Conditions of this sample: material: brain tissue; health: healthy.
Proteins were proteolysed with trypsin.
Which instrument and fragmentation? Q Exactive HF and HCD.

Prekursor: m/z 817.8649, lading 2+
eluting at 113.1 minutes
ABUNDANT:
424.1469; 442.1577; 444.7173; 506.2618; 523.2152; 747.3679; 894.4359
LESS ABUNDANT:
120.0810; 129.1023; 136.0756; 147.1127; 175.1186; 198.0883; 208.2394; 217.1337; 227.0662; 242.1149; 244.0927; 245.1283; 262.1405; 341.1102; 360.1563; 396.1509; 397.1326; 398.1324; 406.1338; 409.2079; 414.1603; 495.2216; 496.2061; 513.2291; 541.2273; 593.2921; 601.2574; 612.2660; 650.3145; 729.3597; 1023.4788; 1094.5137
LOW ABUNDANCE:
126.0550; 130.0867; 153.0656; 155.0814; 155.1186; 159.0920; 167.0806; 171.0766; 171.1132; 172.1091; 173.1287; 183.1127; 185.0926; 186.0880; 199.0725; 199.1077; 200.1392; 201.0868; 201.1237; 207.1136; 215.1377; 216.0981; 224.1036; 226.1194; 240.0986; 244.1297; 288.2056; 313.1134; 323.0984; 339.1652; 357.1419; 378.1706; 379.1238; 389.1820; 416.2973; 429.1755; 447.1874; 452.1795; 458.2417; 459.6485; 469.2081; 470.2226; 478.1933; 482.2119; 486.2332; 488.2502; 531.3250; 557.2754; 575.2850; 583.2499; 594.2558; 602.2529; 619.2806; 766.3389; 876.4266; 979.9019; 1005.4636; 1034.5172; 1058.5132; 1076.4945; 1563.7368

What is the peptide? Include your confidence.
[Gln->pyro-Glu]-QDNTVAEFPGSPFDK
Confidence in the match: 0.99

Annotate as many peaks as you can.
- b4-H2O, 424.15
- y7, 747.37
- b4, 442.16
- y4, 506.26
- b5-H2O, 523.22
- y8, 894.44
- y10, 1094.51
- PFD internal, 360.16
- b5, 541.23
- y2, 262.14
- PGSPFD internal, 601.26
- b3, 341.11
- b6, 612.27
- F immonium, 120.08
- y7-H2O, 729.36
- a4, 414.16
- NT-H2O internal, 198.09
- PGS internal, 242.11
- y1, 147.11
- y3, 409.21
- y1-H2O, 129.10
- a5, 513.23
- FP-CO internal, 217.13
- y5, 593.29
- b2, 227.07
- y9, 1023.48
- y6, 650.31
- FP internal, 245.13
- VA internal, 171.11
- TV-CO internal, 173.13
- y4-H2O, 488.25
- y8-H2O, 876.43
- NT internal, 216.10
- y9-H2O, 1005.46
- PG internal, 155.08
- AE internal, 201.09
- y5-H2O, 575.29
- b3-H2O, 323.10
- PGSPF internal, 486.23
- a3, 313.11
- y1-NH3, 130.09
- TV internal, 201.12
- PGS-H2O internal, 224.10
- b6-H2O, 594.26
- a2, 199.07
- SP internal, 185.09
- SP-H2O internal, 167.08
- FPGS internal, 389.18
- y2-H2O, 244.13
- TV-H2O internal, 183.11
- SPFD internal, 447.19
- PGSP internal, 339.17

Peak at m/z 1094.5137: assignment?
Assignment for m/z 1094.5137: y10, i.e. the last 10 residues (AEFPGSPFDK), charge 1+.

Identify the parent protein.
Reticulon (RTN3, A0ABI8AGP9), residues 442 to 456.

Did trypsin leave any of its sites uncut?
None present.

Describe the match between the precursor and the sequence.
Theoretical m/z = 817.8703, thus error = -6.6 ppm.